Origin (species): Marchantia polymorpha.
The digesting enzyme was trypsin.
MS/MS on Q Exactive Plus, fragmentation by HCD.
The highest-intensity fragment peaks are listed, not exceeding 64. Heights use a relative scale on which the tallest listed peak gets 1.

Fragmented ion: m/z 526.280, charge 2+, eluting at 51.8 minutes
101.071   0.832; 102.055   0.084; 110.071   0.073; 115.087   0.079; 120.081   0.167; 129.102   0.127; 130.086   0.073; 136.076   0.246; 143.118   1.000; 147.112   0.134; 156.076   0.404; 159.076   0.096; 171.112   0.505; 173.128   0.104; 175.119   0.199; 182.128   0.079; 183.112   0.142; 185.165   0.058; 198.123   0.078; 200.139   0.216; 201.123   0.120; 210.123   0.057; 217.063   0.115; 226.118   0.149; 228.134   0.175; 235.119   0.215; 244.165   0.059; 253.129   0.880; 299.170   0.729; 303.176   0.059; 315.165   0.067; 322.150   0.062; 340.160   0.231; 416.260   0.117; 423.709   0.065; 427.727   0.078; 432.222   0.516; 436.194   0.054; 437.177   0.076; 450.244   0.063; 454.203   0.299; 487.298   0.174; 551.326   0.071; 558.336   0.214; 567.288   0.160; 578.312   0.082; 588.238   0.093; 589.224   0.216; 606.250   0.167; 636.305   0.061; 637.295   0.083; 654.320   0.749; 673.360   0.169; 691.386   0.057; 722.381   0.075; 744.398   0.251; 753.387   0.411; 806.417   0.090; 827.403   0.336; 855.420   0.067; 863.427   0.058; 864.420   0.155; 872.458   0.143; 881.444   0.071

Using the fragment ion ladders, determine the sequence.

With m/z 526.280 and charge 2+, the precursor has a neutral mass of 1050.545 Da.

y fragments, read from the C-terminus, starting with one water and one proton (19.018):
y1 156.076: +137.058 = H
y2 253.129: +97.053 = P
y3 340.160: +87.031 = S
y4 454.203: +114.043 = N
y5 567.288: +113.085 = L/I
y6 654.320: +87.032 = S
y7 753.387: +99.067 = V
y8 881.444: +128.057 = Q
From the final y ion to the whole peptide (MH+): 170.11 = a gap, perhaps A + V, or G + L/I

b ions read from the N-terminal end; the starting point is a proton (1.007):
b2 171.112: +170.105 = a gap, perhaps A + V, or G + L/I
b3 299.170: +128.058 = Q

Together the steps give <170.105>QVSLNSPH, with each open stretch written as its mass. L is written for L/I.

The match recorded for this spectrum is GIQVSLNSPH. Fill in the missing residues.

GI weighs 170.106, for the gap of 170.105.
Whole peptide: calculated 1050.546 Da, measured 1050.545.

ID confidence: very high
Assignments: 156.076: y1, 253.129: y2, 340.160: y3, 454.203: y4, 567.288: y5, 654.320: y6, 753.387: y7, 881.444: y8, 171.112: b2, 299.170: b3, 235.119: y2-18, 322.150: y3-18, 436.194: y4-18, 437.177: y4-17, 636.305: y6-18, 637.295: y6-17, 863.427: y8-18, 864.420: y8-17, 432.222: y8-18^2, 143.118: a2, 173.128: int(SL-28), 183.112: int(SL-18), 200.139: int(QV-28), 201.123: int(SL), 228.134: int(QV), 315.165: int(QVS), 101.071: immonium Q, 110.071: immonium H